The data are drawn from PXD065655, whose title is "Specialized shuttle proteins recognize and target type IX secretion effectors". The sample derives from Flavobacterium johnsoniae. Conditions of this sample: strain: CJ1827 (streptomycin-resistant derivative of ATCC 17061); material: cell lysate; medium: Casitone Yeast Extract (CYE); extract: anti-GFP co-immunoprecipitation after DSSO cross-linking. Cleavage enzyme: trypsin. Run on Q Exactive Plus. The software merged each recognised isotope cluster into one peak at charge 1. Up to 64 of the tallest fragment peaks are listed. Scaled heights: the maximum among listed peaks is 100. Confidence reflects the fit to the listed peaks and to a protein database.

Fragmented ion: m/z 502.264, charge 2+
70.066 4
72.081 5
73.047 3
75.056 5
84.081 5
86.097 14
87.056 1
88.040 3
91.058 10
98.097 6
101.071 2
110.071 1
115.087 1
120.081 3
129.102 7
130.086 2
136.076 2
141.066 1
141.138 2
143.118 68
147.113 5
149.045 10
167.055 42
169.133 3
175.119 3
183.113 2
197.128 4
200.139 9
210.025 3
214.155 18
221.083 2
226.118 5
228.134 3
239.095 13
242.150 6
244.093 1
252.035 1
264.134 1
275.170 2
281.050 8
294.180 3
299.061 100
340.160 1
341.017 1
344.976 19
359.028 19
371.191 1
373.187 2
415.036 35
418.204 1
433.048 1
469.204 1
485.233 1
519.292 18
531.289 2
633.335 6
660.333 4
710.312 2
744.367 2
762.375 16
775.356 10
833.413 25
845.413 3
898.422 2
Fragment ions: 147.113: y1 +K; 294.180: y2 +F; 519.292: y4 +PQ; 633.335: y5 +N; 762.375: y6 +E; 833.413: y7 +A; 242.150: b2 +[Carbamidomethyl]-IA; 371.191: b3 +E; 485.233: b4 +N; 129.102: y1-H2O; 130.086: y1-NH3; 744.367: y6-H2O; 143.118: a1; 214.155: a2; 340.160: int(NPQ); 373.187: int(PQF); 469.204: int(ENPQ); 70.066: imm P; 84.081: imm K-NH3; 86.097: imm L/I; 87.056: imm N; 101.071: imm Q; 120.081: imm F
Proposed peptides:
1) [Carbamidomethyl]-IAENPQFK - strong, 85%
Modified residues: carbamidomethylation on the N-terminus
Formula: C45H70N12O14
Matched intensity: 38%
Backbone bonds with an ion: 6 of 7
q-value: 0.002
Protein's organism: Flavobacterium johnsoniae
Neutral mass: 1002.513 Da
Order taken from the database: P5-Q6